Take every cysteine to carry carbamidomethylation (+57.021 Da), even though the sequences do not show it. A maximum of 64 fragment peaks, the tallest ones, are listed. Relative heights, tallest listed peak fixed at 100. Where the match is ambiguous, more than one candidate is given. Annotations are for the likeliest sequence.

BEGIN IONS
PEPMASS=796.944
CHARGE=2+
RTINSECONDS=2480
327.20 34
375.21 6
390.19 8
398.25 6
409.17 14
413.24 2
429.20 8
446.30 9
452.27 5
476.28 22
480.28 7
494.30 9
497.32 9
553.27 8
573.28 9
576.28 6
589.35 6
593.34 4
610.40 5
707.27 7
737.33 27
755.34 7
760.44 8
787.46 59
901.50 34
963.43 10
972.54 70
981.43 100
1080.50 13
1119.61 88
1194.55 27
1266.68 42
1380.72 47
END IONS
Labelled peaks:
ion	m/z
y4	476.28
y5 +I	589.35
y7 +PT	787.46
y8 +N	901.50
y9 +A	972.54
y10 +F	1119.61
y11 +F	1266.68
y12 +N	1380.72
int. PTIT	413.24
Possible sequences: {"VLNFFANPTITVEK": "almost certain, 99%"}
PTMs: none; Share of listed intensity explained: 52%; Bonds covered: 8 of 13; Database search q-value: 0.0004; Measured neutral mass: 1591.873 Da; Residues whose order the peaks leave open: V1-L2, P8-T9, T11-K14

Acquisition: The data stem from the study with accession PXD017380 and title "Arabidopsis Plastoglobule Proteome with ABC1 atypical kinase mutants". Sample from Arabidopsis thaliana. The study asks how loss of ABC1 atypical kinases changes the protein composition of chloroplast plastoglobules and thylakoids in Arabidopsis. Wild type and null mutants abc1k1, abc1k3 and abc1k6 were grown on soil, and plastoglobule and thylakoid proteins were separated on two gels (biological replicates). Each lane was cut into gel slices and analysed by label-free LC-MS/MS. Conditions of this sample: strain: Col-0; time: 2.5 weeks growth; medium: soil, 16 hour photoperiod. Peptides were produced with trypsin as the protease. Instrument for these spectra: Q Exactive.